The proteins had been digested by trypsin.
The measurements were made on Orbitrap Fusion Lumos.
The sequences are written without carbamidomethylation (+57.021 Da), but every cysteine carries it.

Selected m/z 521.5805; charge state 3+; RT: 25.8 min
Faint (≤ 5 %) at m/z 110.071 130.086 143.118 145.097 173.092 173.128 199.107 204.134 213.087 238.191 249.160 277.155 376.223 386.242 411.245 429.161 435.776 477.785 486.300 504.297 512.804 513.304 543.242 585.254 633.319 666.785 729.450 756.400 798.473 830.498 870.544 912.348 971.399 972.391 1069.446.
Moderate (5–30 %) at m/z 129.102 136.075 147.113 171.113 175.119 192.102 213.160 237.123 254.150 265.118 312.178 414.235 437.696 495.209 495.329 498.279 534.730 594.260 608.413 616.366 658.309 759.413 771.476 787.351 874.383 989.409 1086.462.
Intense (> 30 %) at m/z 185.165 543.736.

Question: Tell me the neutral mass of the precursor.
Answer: With 1.00728 as the proton mass, (m/z − 1.00728) × 3 = 1561.720 Da.

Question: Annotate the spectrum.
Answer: 175.119 -> y1; 312.178 -> y2; 411.245 -> y3; 498.279 -> y4; 658.309 -> y5; 787.351 -> y6; 874.383 -> y7; 437.696 -> y7^2+; 989.409 -> y8; 495.209 -> y8^2+; 1086.462 -> y9; 543.736 -> y9^2+; 594.260 -> y10^2+; 213.160 -> b2; 376.223 -> b3; 971.399 -> y8-H2O; 972.391 -> y8-NH3; 1069.446 -> y9-NH3; 534.730 -> y9-H2O^2+; 585.254 -> y10-H2O^2+; 666.785 -> y11-H2O^2+; 185.165 -> a2; 171.113 -> internal TP-CO; 199.107 -> internal TP; 213.087 -> internal PN(+0.98); 237.123 -> internal YT-CO; 249.160 -> internal IY-CO; 265.118 -> internal YT; 277.155 -> internal IY; 429.161 -> internal PN(+0.98)SE; 110.071 -> Imm-H; 136.075 -> Imm-Y

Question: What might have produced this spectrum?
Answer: {"VIYTPN(+0.98)SECSVHR": 0.99}

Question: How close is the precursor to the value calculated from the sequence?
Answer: m/z calculated: 521.5804. Resulting error: +0.1 ppm.

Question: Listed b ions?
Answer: b2 and b3.